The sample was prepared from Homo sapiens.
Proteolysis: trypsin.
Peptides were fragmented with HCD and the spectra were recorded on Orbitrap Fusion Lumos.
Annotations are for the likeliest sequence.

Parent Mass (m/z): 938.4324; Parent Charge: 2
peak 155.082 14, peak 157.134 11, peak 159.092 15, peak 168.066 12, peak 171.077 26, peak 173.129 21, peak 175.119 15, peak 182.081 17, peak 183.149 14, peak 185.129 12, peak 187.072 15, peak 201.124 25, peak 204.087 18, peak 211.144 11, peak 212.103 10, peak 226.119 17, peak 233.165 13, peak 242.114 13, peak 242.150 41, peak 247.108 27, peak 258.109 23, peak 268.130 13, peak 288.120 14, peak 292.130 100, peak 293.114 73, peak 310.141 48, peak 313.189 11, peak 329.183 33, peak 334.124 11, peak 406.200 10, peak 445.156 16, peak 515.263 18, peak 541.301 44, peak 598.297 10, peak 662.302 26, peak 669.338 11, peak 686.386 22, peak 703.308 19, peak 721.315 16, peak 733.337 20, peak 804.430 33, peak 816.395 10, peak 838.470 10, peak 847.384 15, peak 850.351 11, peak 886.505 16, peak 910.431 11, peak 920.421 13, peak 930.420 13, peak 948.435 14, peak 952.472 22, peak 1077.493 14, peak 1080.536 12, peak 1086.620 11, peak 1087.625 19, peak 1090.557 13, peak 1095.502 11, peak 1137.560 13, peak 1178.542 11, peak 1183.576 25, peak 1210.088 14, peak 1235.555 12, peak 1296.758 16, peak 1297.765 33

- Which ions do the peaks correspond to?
  imm(W) = 159.092; a2 = 173.129; y1 = 182.081; b2 = 201.124; internal GEA = 258.109; internal TGE = 288.120; y2-H2O = 292.130; y2-NH3 = 293.114; y2 = 310.141; internal ALQ = 313.189; b3 = 329.183; y3-NH3 = 406.200; b4 = 515.263; b5-CH4SO = 598.297; b5 = 662.302; b6-CH4SO = 669.338; b6 = 733.337; b8 = 847.384; y8-H2O = 910.431; b9-H2O = 930.420; b9 = 948.435; b10-H2O = 1077.493; b10 = 1095.502; b11-H2O = 1178.542; b12-H2O = 1235.555

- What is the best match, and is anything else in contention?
  SLQWM(ox)AGGTFTGEALQY (prob. 0.98)

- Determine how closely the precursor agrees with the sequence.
  Taking 938.4327 as the calculated m/z, the error equals -0.3 ppm.

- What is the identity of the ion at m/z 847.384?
  The signal at m/z 847.384 is annotated b8: the first 8 residues (SLQWMAGG), charge 1+.